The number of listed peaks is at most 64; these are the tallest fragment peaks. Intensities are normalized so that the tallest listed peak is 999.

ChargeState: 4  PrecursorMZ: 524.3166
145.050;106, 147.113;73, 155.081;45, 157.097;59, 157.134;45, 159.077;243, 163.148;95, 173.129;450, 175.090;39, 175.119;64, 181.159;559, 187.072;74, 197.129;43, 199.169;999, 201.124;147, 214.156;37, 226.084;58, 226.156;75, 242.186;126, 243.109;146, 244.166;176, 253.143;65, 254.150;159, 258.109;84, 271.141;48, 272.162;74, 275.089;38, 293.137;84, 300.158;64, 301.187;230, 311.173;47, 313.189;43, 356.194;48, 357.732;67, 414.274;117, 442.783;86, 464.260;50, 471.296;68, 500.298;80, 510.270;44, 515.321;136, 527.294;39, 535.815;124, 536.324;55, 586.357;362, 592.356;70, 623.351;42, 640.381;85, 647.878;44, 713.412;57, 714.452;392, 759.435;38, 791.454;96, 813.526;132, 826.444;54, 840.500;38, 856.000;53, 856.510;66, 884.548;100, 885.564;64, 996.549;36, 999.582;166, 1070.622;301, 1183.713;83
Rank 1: ASILKGVNQLADAVKATLGPK, probability 99%
Mods: none; Molecular formula: C93H164N26O28; Error: +7.8 ppm; Bonds covered: 16 of 20; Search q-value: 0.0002; Protein match: Chaperonin GroEL (groEL, A0A0K2G9S5)
Fragment assignments: 173.129 SI-CO internal; 714.452 y7; 586.357 y6; 1070.622 y11; 159.077 b2; 301.187 y3; 244.166 y2; 999.582 y10; 254.150 b3-H2O; 201.124 SI internal; 243.109 NQ internal; 515.321 y5; 813.526 y8; 242.186 LK internal; 535.815 y11++; 414.274 y4; 884.548 y9; 791.454 y16++; 442.783 y9++; 258.109 ADA internal; 1183.713 y12; 500.298 y10++; 226.156 y2-H2O; 272.162 b3; 187.072 AD internal; 147.113 y1; 592.356 y12++; 357.732 y7++; 300.158 LAD internal; 157.097 GV internal; 713.412 y14++; 356.194 NQL internal; 271.141 GVN internal; 155.081 GP internal; 647.878 y13-NH3++; 313.189 QLA internal; 527.294 y11-NH3++

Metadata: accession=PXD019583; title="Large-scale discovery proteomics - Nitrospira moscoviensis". Taxonomy: Nitrospira moscoviensis. Protease used: trypsin. Instrument for these spectra: Q Exactive.